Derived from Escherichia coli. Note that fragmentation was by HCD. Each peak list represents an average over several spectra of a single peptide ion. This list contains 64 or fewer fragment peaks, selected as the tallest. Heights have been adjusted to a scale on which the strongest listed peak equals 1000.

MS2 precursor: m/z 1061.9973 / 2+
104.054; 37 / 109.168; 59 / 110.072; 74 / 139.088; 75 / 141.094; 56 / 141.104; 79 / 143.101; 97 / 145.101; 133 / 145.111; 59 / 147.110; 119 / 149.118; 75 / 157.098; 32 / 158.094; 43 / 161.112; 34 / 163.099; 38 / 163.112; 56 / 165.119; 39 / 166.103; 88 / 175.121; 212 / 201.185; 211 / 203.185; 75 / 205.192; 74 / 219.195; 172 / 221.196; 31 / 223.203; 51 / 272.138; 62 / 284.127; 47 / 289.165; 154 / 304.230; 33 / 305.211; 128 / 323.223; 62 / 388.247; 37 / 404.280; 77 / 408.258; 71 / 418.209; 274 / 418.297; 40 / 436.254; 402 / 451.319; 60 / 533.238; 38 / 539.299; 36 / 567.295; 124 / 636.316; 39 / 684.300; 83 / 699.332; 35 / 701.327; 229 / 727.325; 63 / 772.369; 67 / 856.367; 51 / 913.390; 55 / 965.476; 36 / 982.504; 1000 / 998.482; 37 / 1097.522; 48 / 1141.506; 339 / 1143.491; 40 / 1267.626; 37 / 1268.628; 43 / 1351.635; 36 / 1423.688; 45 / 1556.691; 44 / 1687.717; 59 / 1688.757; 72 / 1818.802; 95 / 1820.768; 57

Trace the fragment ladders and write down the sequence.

The precursor at m/z 1061.9973 with charge 2+ has a neutral mass of 2121.980 Da.

Here is the y series, read from the C-terminus and starting from water plus a proton (19.018):
y1 175.121: +156.103 = R
y2 289.165: +114.044 = N
y3 418.209: +129.044 = E
y4 533.238: +115.029 = D
y6 701.327: +168.089 = maybe A + P; order not shown
y7 772.369: +71.042 = A
y9 982.504: +210.135 = maybe L/I + P; order not shown
y10 1097.522: +115.018 = D
y12 1267.626: +170.104 = maybe A + V, or G + L/I; order not shown
y ion 1556.691: +289.065 = an unresolved gap
y ion 1687.717: +131.026 = M
Going from the last y ion to the whole peptide (MH+): 435.27 = M with the terminal +304.21

b ions, from the N-terminus, starting at a proton (1.007):
b1 436.254: +435.247 = M with the terminal +304.21
b2 567.295: +131.041 = M
b ion 727.325: +160.030 = maybe C + G; order not shown
b ion 856.367: +129.042 = E
b ion 913.390: +57.023 = G
b ion 1141.506: +228.116 = maybe D + L/I, or E + V; order not shown
b ion 1351.635: +210.129 = maybe L/I + P; order not shown

Given the precursor mass, the b ion at 913.390 and the y ion at 1097.522 break bonds that are 113.08 apart: L/I

Combined: (+304.21)-MM[gap 160.030]EGLD[gap 210.129]A[gap 168.089]DENR. These steps give only the mass of each gap. Each L may be isoleucine.

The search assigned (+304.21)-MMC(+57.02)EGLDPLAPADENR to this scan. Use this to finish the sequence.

Gap 160.030 -> C(+57.02) (160.031)
Gap 210.129 -> PL (210.137)
Gap 168.089 -> PA (168.090)
Peptide mass: 2121.980 Da (calculated).

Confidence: 99%
Ion assignments: M immonium = 104.054 | y(1)-NH3 = 158.094 | y(1) = 175.121 | y(2)-NH3 = 272.138 | internal-PAD = 284.127 | y(2) = 289.165 | intact tag = 305.211 | a(1) = 408.258 | y(3) = 418.209 | b(1) = 436.254 | y(4) = 533.238 | a(2) = 539.299 | b(2) = 567.295 | y(6)-NH3 = 684.300 | a(3) = 699.332 | y(6) = 701.327 | b(3) = 727.325 | y(7) = 772.369 | b(4) = 856.367 | b(5) = 913.390 | y(9)-NH3 = 965.476 | y(9) = 982.504 | y(10) = 1097.522 | b(7) = 1141.506 | y(12) = 1267.626 | y(12) isotope = 1268.628 | b(9) = 1351.635 | y(14) = 1556.691 | y(15) = 1687.717